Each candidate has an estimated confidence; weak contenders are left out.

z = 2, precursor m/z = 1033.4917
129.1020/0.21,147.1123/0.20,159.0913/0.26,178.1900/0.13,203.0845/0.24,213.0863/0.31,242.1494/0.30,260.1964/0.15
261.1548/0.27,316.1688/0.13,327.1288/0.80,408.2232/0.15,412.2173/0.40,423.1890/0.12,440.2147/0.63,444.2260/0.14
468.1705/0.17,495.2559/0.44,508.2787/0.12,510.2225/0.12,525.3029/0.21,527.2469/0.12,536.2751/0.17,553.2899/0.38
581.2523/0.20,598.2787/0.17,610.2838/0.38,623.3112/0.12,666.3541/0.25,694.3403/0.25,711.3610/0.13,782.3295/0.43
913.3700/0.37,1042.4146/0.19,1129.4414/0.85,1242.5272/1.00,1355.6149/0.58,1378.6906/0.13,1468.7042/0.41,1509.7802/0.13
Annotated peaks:
y1	147.1123
y2	261.1548
y3	408.2232
y4	495.2559
y5	610.2838
y7	782.3295
y8	913.3700
y9	1042.4146
y10	1129.4414
y11	1242.5272
y12	1355.6149
y13	1468.7042
b6	598.2787
b7	711.3610
y1-H2O	129.1020
b5-NH3	468.1705
b6-NH3	581.2523
b7-NH3	694.3403
PD internal	213.0863
PDN internal	327.1288
PDNL internal	440.2147
Possible identities: {"ASPDNLLILSEMGDDSFNK": 0.99}
Modified residues: none | Molecular formula: C88H140N22O33S | Calculated mass: 2064.9674 Da | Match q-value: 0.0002 | Observed mass: 2064.969 Da

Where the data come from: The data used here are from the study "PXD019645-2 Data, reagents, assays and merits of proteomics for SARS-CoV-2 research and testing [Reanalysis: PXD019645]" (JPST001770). Enzymatic digestion was performed using trypsin. Acquisition instrument: Orbitrap Fusion Lumos.